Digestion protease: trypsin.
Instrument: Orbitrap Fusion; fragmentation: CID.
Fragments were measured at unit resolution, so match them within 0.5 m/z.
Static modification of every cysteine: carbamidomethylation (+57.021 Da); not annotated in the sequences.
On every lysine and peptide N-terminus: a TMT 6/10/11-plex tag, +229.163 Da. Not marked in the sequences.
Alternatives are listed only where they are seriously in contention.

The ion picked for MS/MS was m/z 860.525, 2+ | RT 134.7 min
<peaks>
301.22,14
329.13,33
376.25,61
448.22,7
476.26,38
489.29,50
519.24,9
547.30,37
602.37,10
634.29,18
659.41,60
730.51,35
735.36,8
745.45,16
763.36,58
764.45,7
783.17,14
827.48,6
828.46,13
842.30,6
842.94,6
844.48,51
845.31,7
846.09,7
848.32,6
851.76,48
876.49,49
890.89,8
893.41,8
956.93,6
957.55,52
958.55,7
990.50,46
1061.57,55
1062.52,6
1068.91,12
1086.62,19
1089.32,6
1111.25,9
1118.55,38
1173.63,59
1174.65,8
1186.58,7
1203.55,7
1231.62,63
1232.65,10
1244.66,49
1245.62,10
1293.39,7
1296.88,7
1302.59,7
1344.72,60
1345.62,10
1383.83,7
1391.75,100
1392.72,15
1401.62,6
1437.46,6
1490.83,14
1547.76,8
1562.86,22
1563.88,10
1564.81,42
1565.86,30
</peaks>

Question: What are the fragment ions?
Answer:
m/z 376.25: y1 +K
m/z 489.29: y2 +I
m/z 602.37: y3 +I
m/z 659.41: y4 +G
m/z 730.51: y5 +A
m/z 844.48: y6 +N
m/z 957.55: y7 +L
m/z 1086.62: y8 +E
m/z 1173.63: y9 +S
m/z 1244.66: y10 +A
m/z 1391.75: y11 +F
m/z 329.13: b1 +V
m/z 476.26: b2 +F
m/z 547.30: b3 +A
m/z 634.29: b4 +S
m/z 763.36: b5 +E
m/z 876.49: b6 +L
m/z 990.50: b7 +N
m/z 1061.57: b8 +A
m/z 1118.55: b9 +G
m/z 1231.62: b10 +I
m/z 1344.72: b11 +I
m/z 827.48: y6-NH3
m/z 745.45: b5-H2O
m/z 301.22: a1
m/z 448.22: a2
m/z 519.24: a3
m/z 735.36: a5
m/z 1203.55: a10
m/z 851.76: parent-H2O²⁺
m/z 764.45: b5 iso1
m/z 845.31: y6 iso1
m/z 958.55: y7 iso1
m/z 1062.52: b8 iso1
m/z 1174.65: y9 iso1
m/z 1232.65: b10 iso1
m/z 1245.62: y10 iso1
m/z 1345.62: b11 iso1
m/z 1392.72: y11 iso1

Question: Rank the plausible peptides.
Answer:
1) VFASELNAGIIK (99%)

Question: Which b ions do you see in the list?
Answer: b1, b2, b3, b4, b5, b6, b7, b8, b9, b10 and b11.

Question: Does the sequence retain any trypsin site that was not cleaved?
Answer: Missed cleavages: none.

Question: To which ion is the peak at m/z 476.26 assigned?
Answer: The annotation at m/z 476.26 is b2, which stands for the first 2 residues (VF), charge 1+.